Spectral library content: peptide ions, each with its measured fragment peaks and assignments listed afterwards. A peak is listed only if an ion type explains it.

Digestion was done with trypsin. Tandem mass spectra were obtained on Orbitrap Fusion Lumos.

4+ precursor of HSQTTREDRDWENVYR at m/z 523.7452
BEGIN PEAKS
- 158.093,"2" = y1-NH3
- 159.092,"2" = imm(W)
- 175.119,"13" = y1
- 225.098,"6" = b2
- 321.156,"3" = y2-NH3
- 338.182,"7" = y2
- 409.523,"6" = b10^3
- 409.857,"6" = b10^3 isotope
- 519.244,"67" = precursor-H2O^4
- 519.494,"57" = precursor-NH3^4
- 551.295,"14" = y4
- 552.578,"7" = b13^3
- 569.277,"10" = y8^2
- 623.295,"12" = y14^3
- 623.630,"16" = y14^3 isotope
- 626.790,"6" = y9^2
- 652.306,"100" = y15^3
- 680.337,"6" = y5
- 760.848,"2" = y11-NH3^2
- 762.831,"3" = b12-NH3^2
- 828.365,"4" = b13^2
- 840.391,"2" = b7
- 861.897,"4" = y13-NH3^2
- 862.400,"6" = y13-NH3^2 isotope
- 866.418,"6" = y6
- 877.900,"3" = b14^2
- 981.445,"2" = y7
END PEAKS
Estimated probability: 99%

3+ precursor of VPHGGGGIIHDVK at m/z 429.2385
BEGIN PEAKS
- 129.102,"55" = y1-H2O
- 130.087,"28" = y1-NH3
- 147.113,"58" = y1
- 169.134,"21" = a2
- 197.129,"17" = b2
- 228.171,"9" = y2-H2O
- 229.093,"8" = internal GGGG
- 246.182,"100" = y2
- 249.638,"21" = y4^2
- 306.180,"15" = y5^2
- 316.177,"8" = b3-H2O
- 334.188,"10" = b3
- 352.162,"19" = internal HDV
- 361.209,"33" = y3
- 363.866,"29" = y11^3
- 366.178,"34" = internal IHD
- 396.216,"14" = y12^3
- 463.206,"24" = internal PHGGGG
- 465.246,"9" = internal IHDV
- 476.765,"12" = y10^2
- 498.268,"75" = y4
- 520.768,"7" = b11^2
- 545.295,"27" = y11^2
- 562.274,"24" = b7
- 611.352,"39" = y5
- 647.363,"14" = a8
- 675.358,"21" = b8
- 952.521,"12" = y10
END PEAKS
Estimated probability: 99%

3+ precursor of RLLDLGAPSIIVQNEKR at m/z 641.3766
BEGIN PEAKS
- 175.119,"48" = y1
- 303.214,"18" = y2
- 387.217,"20" = y6^2
- 418.754,"13" = b8^2
- 592.344,"40" = y10^2
- 668.409,"24" = b6
- 674.359,"40" = y5
- 711.451,"22" = a7
- 739.447,"100" = b7
- 773.427,"78" = y6
- 886.510,"65" = y7
- 905.521,"37" = b9-H2O
- 923.532,"28" = b9
- 1036.616,"43" = b10
END PEAKS
Estimated probability: 99%

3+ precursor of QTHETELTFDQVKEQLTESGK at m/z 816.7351
BEGIN PEAKS
- 204.135,"11" = y2
- 212.104,"7" = b2-H2O
- 230.114,"9" = b2
- 291.167,"12" = y3
- 350.147,"9" = b3-NH3
- 521.259,"10" = y5
- 623.837,"8" = y11^2
- 656.795,"7" = b11-H2O^2
- 740.367,"13" = y19^3
- 810.732,"41" = precursor-H2O^3
- 811.066,"100" = precursor-NH3^3
- 891.444,"20" = y8
- 923.414,"7" = b8-NH3
- 926.472,"9" = y16^2
- 976.998,"15" = y17^2
- 1005.996,"7" = b17-H2O^2
- 1019.539,"27" = y9
- 1110.048,"9" = y19^2
- 1118.606,"9" = y10
END PEAKS
Estimated probability: 99%

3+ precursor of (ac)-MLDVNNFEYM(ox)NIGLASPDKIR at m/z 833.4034
BEGIN PEAKS
- 175.119,"10" = y1
- 215.103,"16" = internal DV
- 259.148,"45" = a2
- 269.133,"11" = b2-H2O
- 287.143,"12" = b2
- 402.170,"73" = b3
- 416.299,"13" = y3
- 473.244,"7" = a4
- 478.781,"6" = y9^2
- 501.239,"7" = b4
- 628.379,"24" = y5
- 715.411,"29" = y6
- 747.395,"10" = y13^2
- 786.449,"32" = y7
- 811.915,"10" = y14^2
- 885.450,"15" = y15^2
- 899.533,"11" = y8
- 910.473,"6" = y16-CH4SO^2
- 942.472,"16" = y16^2
- 956.554,"100" = y9
- 967.494,"9" = y17-CH4SO^2
- 967.994,"16" = y17-CH4SO^2 isotope
- 999.493,"29" = y17^2
- 1049.027,"9" = y18^2
- 1069.638,"14" = y10
- 1074.542,"14" = y19-CH4SO^2
- 1098.030,"11" = y19-NH3^2
- 1106.542,"21" = y19^2
- 1107.042,"36" = y19^2 isotope
- 1183.682,"22" = y11
- 1330.718,"9" = y12
- 1493.784,"7" = y13
- 1622.814,"8" = y14
END PEAKS
Estimated probability: 99%